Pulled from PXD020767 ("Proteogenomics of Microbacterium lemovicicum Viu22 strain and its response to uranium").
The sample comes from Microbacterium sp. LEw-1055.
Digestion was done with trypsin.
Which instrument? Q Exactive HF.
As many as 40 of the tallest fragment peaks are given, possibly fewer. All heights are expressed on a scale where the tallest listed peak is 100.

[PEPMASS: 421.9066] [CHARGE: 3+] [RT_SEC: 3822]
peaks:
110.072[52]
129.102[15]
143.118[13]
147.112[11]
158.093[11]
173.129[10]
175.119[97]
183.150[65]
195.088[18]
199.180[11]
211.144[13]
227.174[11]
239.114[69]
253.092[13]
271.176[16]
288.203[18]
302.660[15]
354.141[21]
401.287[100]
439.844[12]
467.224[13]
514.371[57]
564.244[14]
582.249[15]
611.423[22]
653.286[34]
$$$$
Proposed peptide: THDLDAPILIR
Probability: 0.99
Chemical formula: C56H94N16O17
Precursor mass error: -0.2 ppm
Backbone bonds with an ion: 9 of 10
Observed mass: 1262.698 Da
Residues whose order the peaks leave open: T1-H2
Matched peaks: 175.119 is y1, 288.203 is y2, 401.287 is y3, 514.371 is y4, 611.423 is y5, 239.114 is b2, 354.141 is b3, 467.224 is b4, 582.249 is b5, 653.286 is b6, 158.093 is y1-NH3, 271.176 is y2-NH3, 564.244 is b5-H2O, 183.150 is int PI-CO, 199.180 is int IL-CO, 211.144 is int PI, 227.174 is int IL, 253.092 is int HD, 110.072 is H immonium